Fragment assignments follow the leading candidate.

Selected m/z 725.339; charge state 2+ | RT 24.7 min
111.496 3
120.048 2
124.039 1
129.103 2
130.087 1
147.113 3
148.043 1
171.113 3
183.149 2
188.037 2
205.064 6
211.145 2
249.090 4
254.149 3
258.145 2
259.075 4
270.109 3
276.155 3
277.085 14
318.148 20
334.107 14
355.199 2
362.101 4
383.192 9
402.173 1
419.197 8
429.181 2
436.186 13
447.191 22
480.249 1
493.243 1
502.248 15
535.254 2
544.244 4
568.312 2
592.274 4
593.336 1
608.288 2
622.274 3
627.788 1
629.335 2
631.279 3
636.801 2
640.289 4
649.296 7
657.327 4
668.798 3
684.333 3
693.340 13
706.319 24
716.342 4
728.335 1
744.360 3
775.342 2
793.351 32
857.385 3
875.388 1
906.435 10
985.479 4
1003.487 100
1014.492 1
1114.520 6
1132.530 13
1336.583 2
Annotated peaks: y1-H2O = 129.103, y1-NH3 = 130.087, y1 = 147.113, b2 = 171.113, int(PL-CO) = 183.149, int(GM[Oxidation]) = 205.064, int(PL) = 211.145, int(M[Oxidation]E-CO) = 249.090, b3-CH4SO = 254.149, y2-H2O = 258.145, int(M[Oxidation]E-H2O) = 259.075, y2 = 276.155, int(M[Oxidation]E) = 277.085, b3 = 318.148, int(GM[Oxidation]E) = 334.107, int(PLSG) = 355.199, b4-CH4SO = 383.192, a4 = 419.197, b4-H2O = 429.181, y3 = 436.186, b4 = 447.191, b5-CH4SO = 480.249, y10-H2O^2 = 493.243, y10^2 = 502.248, y4 = 535.254, b5 = 544.244, y5 = 592.274, b6-CH4SO = 593.336, y12-CH4SO^2 = 608.288, a6 = 629.335, y13-CH4SO^2 = 636.801, y12^2 = 640.289, y6 = 649.296, b6 = 657.327, y13^2 = 668.798, parent-CH4SO^2 = 693.340, y7 = 706.319, b7 = 744.360, y8-H2O = 775.342, y8 = 793.351, y9 = 906.435, y10-H2O = 985.479, y10 = 1003.487, b11 = 1014.492, y11-H2O = 1114.520, y11 = 1132.530, y13 = 1336.583
Suggested sequence: LGM[Oxidation]EPLSGGGVC[Carbamidomethyl]EK [very high]
Modified residues: oxidation on M3 and carbamidomethylation on C12 | Formula: C59H100N16O22S2 | Monoisotopic mass: 1448.6640 Da | Bond coverage: 13 of 13 | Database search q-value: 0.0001

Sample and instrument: The sample: run type: standard; material: synthetic tryptic peptide pool. Fragmentation was carried out by HCD, with Orbitrap Fusion ETD as the instrument. Origin: chemical peptide synthesis.